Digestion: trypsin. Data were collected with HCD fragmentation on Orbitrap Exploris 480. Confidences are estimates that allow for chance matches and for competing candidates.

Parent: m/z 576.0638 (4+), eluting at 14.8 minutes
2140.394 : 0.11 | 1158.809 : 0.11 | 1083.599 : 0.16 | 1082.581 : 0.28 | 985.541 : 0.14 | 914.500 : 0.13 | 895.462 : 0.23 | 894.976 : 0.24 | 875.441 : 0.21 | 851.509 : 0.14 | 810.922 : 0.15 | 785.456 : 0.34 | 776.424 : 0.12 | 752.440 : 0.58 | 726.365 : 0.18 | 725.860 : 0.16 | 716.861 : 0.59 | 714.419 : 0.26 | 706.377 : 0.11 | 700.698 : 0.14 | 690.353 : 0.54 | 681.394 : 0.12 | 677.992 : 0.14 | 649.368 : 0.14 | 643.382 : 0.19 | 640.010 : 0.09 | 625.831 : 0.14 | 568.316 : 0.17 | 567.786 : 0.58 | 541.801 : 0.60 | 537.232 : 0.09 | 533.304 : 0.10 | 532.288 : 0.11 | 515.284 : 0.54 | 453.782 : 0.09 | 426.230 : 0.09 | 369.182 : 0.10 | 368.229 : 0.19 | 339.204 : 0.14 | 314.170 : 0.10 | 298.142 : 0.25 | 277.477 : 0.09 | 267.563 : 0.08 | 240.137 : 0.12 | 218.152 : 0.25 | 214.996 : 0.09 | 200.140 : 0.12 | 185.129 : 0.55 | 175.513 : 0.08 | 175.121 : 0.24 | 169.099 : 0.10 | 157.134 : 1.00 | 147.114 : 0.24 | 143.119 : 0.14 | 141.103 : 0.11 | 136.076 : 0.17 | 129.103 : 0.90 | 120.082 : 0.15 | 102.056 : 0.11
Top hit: ALEAKPAAVAED[-18.0106]APAEAAKPAEAK
Conf.: leaning, 70%
Neutral mass: 2300.226 Da
Interpreted peaks: {"immonium E": 102.06, "y1-H2O": 129.10, "internal-PA-CO": 141.10, "y1": 147.11, "a2": 157.13, "internal-PA": 169.10, "b2": 185.13, "y2-H2O": 200.14, "y2": 218.15, "internal-PAA": 240.14, "internal-PAE": 298.14, "b3": 314.17, "internal-PAAV": 339.20, "internal-APAE": 369.18, "y5": 515.28, "y11++": 541.80, "y12-H2O++": 568.32, "y13++": 625.83, "y6": 643.38, "b7": 681.39, "y14++": 690.35, "y22+++": 706.38, "y7": 714.42, "y15-H2O++": 716.86, "y15++": 725.86, "y15++ isotope": 726.37, "b8": 752.44, "y8": 785.46, "y17++": 810.92, "b9": 851.51, "y19++": 894.98, "y9": 914.50, "y10": 985.54, "y11": 1082.58}